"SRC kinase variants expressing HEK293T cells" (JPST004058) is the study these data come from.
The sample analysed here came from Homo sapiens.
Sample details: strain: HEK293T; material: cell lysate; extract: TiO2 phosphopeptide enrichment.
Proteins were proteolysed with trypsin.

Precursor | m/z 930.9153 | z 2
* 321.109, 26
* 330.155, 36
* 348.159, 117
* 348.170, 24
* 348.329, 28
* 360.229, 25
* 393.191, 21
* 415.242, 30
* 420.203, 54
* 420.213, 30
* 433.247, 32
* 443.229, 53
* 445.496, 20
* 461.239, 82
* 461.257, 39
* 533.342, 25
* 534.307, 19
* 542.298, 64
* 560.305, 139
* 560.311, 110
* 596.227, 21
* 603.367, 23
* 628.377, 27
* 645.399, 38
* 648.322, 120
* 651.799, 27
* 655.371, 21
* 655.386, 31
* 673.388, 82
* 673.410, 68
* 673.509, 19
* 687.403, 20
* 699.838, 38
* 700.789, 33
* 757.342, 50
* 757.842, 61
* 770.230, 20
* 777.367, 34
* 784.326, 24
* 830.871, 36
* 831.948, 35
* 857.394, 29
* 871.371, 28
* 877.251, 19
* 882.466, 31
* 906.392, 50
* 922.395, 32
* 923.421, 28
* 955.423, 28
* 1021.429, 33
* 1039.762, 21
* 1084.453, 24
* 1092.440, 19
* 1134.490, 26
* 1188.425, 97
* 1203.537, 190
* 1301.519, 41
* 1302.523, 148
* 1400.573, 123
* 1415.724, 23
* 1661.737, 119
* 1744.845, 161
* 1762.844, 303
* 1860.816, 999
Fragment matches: y4 420.213 | y6 +DI 648.322 | y7 +E 777.367 | y8 +E 906.392 | y9 +D 1021.429 | y10 +S(ph) 1188.425 | y11 +L 1301.519 | y12 +V 1400.573 | y12++ 700.789 | y13++ +L 757.342 | y14++ +F 830.871 | b3 +EAF 348.159 | b4 +L 461.239 | b5 +V 560.305 | b6 +L 673.388 | b8 +S(ph)D 955.423 | b9 +E 1084.453 | y11-H3PO4 1203.537 | y12-H3PO4++ 651.799 | y15-H2O++ 857.394 | b4-H2O 443.229 | b5-H2O 542.298 | b6-H2O 655.386 | a4 433.247 | a6 645.399 | precursor-NH3++ 922.395 | precursor 1860.816 | int(FLV) 360.229 | y13++ M+1 757.842
First choice: EAFLVLS(ph)DEEDISGEK 99%
Modified residues: phosphorylation on S7
Calculated mass: 1859.8078 Da
Matched intensity: 62%
Source protein: Activating transcription factor 7-interacting protein 1 (ATF7IP, Q6VMQ6)
Measured neutral mass: 1859.816 Da